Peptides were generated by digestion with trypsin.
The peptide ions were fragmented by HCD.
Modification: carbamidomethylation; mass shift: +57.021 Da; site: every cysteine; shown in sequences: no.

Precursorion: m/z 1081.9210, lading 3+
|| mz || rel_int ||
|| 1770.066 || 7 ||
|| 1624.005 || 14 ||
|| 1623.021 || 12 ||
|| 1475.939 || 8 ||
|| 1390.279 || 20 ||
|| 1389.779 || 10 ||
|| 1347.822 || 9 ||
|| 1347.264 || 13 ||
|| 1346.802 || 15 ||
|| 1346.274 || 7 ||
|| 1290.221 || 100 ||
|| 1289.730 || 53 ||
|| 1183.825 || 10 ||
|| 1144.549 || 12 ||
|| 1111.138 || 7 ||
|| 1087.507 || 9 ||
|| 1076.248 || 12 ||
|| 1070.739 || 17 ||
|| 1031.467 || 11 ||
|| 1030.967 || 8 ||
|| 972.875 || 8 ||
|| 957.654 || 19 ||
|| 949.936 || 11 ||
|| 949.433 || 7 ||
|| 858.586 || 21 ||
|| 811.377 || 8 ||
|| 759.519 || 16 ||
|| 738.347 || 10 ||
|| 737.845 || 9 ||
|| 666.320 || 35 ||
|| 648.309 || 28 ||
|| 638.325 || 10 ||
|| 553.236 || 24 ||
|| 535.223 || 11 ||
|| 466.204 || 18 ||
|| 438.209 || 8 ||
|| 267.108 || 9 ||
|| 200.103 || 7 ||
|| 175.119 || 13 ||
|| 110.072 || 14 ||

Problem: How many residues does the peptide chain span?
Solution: Residue count: 28.

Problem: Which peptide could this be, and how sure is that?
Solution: AQEHSLPNFAGGQHFFEYLLVVSLKKKR
Confidence: 0.99

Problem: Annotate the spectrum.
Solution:
Imm-H 110.072
y1 175.119
b2 200.103
int(EH) 267.108
a4 438.209
b4 466.204
b5-H2O 535.223
b5 553.236
a6 638.325
b6-H2O 648.309
b6 666.320
b14²⁺ 737.845
b14²⁺+i 738.347
y6 759.519
b15²⁺ 811.377
y7 858.586
b17²⁺ 949.433
b17²⁺+i 949.936
y8 957.654
b18²⁺ 1030.967
b18²⁺+i 1031.467
y9 1070.739
parent-NH3³⁺ 1076.248
b19²⁺ 1087.507
y10 1183.825
y24²⁺ 1389.779
y24²⁺+i 1390.279
y12 1475.939
y14 1770.066

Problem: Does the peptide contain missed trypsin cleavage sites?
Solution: 3; cleavage was missed after K25, K26 and K27.

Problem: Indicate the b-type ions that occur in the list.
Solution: b2, b4, b5, b6, b14, b15, b17, b18 and b19.

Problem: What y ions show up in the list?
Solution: y1, y6, y7, y8, y9, y10, y12, y14 and y24.